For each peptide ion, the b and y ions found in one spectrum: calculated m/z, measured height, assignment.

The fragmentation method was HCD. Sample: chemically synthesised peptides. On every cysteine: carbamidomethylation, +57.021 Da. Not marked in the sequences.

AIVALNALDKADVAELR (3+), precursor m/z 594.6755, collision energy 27
799.449/999 y15 2+;
749.915/562 y14 2+;
185.128/276 b2;
714.396/264 y13 2+;
657.854/177 y12 2+;
284.197/112 b3;
488.283/73 y4;
355.234/60 b4;
702.378/52 y6;
600.833/51 y11 2+;
288.203/49 y2;
587.351/48 y5;
773.415/39 y7;
565.314/29 y10 2+;
1016.537/25 y9;
417.246/22 y3;
901.510/22 y8;
508.772/18 y9 2+;
1129.621/14 y10;
468.318/14 b5;
1195.668/13 b12;
598.338/13 b12 2+;
175.119/11 y1;
451.259/10 y8 2+;
582.361/9 b6;
653.398/7 b7;
855.991/6 y16 2+;
505.306/6 b10 2+;
294.179/5 y5 2+;
1200.658/5 y11;
1314.701/5 y12;
881.509/4 b9;
766.482/3 b8;
804.454/2 b16 2+;
1080.641/2 b11;
540.824/2 b11 2+;
1009.604/2 b10;
647.872/2 b13 2+;
244.645/1 y4 2+;
351.693/1 y6 2+

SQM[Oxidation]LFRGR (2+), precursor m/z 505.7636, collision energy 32
175.119/999 y1;
216.098/875 b2;
232.140/298 y2;
779.387/164 b6;
324.701/145 y5 2+;
795.429/140 y6;
462.248/104 y7 2+;
535.310/89 y4;
836.408/88 b7;
648.394/83 y5;
363.133/77 b3

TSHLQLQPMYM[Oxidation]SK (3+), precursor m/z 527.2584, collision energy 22
772.337/999 y6;
386.672/477 y6 2+;
404.719/323 b7 2+;
680.373/198 b6;
567.289/171 b5;
340.690/158 b6 2+;
808.431/137 b7;
544.244/67 y4;
675.284/37 y5;
453.246/31 b8 2+;
284.148/30 b5 2+;
439.230/28 b4;
234.145/20 y2;
696.344/15 y11 2+;
326.146/15 b3;
147.113/12 y1;
381.180/11 y3;
900.395/8 y7;
450.701/7 y7 2+;
189.087/6 b2

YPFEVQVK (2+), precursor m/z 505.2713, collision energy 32
423.740/999 y7 2+;
749.419/564 y6;
602.351/280 y5;
846.472/223 y7;
473.308/140 y4;
261.123/81 b2;
147.113/79 y1;
246.181/61 y2;
374.240/57 y3;
537.234/21 b4;
764.361/17 b6;
636.303/14 b5;
375.213/13 y6 2+;
408.192/10 b3;
863.430/6 b7

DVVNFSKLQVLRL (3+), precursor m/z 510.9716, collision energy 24
658.906/999 y11 2+;
609.372/839 y10 2+;
215.103/398 b2;
552.350/288 y9 2+;
478.816/155 y8 2+;
314.171/101 b3;
500.355/50 y4;
628.414/36 y5;
401.287/35 y3;
435.300/27 y7 2+;
741.498/22 y6;
428.214/22 b4;
288.203/17 y2;
575.282/17 b5;
132.102/10 y1;
516.280/9 b9 2+;
956.625/7 y8;
371.253/7 y6 2+;
314.711/6 y5 2+;
250.681/5 y4 2+;
790.409/4 b7;
869.593/4 y7;
395.708/4 b7 2+;
903.493/4 b8;
452.250/4 b8 2+;
662.314/3 b6;
700.406/3 b12 2+;
565.814/3 b10 2+;
1031.552/2 b9;
1103.693/2 y9

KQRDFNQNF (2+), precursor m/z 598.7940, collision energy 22
516.255/999 b8 2+;
1068.486/296 y8;
917.459/261 b7;
459.233/240 b7 2+;
280.129/214 y2;
528.289/173 b4;
669.299/159 y5;
789.400/112 b6;
413.262/104 b3;
940.427/97 y7;
408.188/91 y3;
534.747/86 y8 2+

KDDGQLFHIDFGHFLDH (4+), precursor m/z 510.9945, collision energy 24
638.292/999 y16 3+;
599.950/532 y15 3+;
436.706/464 y7 2+;
504.241/301 b13 3+;
531.256/282 y4;
585.283/274 b10 2+;
619.291/263 y10 2+;
629.300/196 b16 3+;
550.762/190 y9 2+;
156.077/182 y1;
244.129/153 b2;
692.825/135 y11 2+;
561.607/116 y14 3+;
687.328/113 b12 2+;
471.227/112 b8 2+;
334.661/104 y5 2+;
657.320/87 b6;
384.188/85 y3;
899.421/83 y15 2+;
544.236/76 b5;
413.196/75 y10 3+;
494.220/72 y8 2+;
462.219/68 y11 3+;
553.263/61 b14 3+;
749.367/60 y12 2+;
804.389/57 b7;
271.104/48 y2;
841.907/44 y14 2+;
499.914/40 y12 3+;
755.857/34 b13 2+;
266.132/23 y4 2+;
359.156/19 b3;
668.315/19 y5

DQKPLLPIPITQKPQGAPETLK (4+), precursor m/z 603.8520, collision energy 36
754.428/999 y14 2+;
649.359/521 y12 2+;
695.409/503 b6;
503.287/502 y14 3+;
940.510/444 y9;
396.734/330 b7 2+;
705.901/205 y13 2+;
587.340/162 y5;
582.325/135 b5;
905.545/114 b8;
534.806/109 y10 2+;
147.113/108 y1;
358.203/83 y7 2+;
244.093/74 b2;
715.398/67 y7;
260.197/65 y2;
361.245/63 y3;
469.241/62 b4;
1068.605/46 y10;
792.461/46 b7;
422.232/40 y8 2+;
470.759/40 y9 2+;
348.208/35 b6 2+;
372.188/30 b3;
658.377/26 y6;
1297.711/22 y12;
598.835/22 y11 2+;
843.457/19 y8;
859.496/19 y16 2+;
810.970/14 y15 2+;
453.276/14 b8 2+;
470.937/10 y13 3+;
1196.663/9 y11;
291.666/8 b5 2+;
501.803/5 b9 2+;
490.287/5 y4

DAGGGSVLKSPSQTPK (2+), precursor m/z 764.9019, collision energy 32
244.166/999 y2;
744.389/505 y7;
872.484/466 y8;
657.357/366 y6;
985.568/333 y9;
671.870/279 y14 2+;
707.388/230 y15 2+;
544.236/177 b7;
345.213/173 y3;
445.168/152 b6;
1285.638/120 b14;
643.359/99 y13 2+;
358.136/95 b5;
147.113/89 y1;
1084.636/83 y10;
187.071/79 b2;
614.848/77 y12 2+;
586.338/71 y11 2+;
301.114/58 b4;
244.093/51 b3;
1184.591/42 b13;
1171.668/40 y11;
785.415/39 b9;
542.822/36 y10 2+;
1228.690/33 y12;
560.304/31 y5;
1056.532/25 b12;
1342.733/22 y14;
473.272/21 y4;
493.287/18 y9 2+;
436.745/17 y8 2+;
969.500/9 b11;
592.799/9 b13 2+;
691.849/6 b15 2+;
528.770/4 b12 2+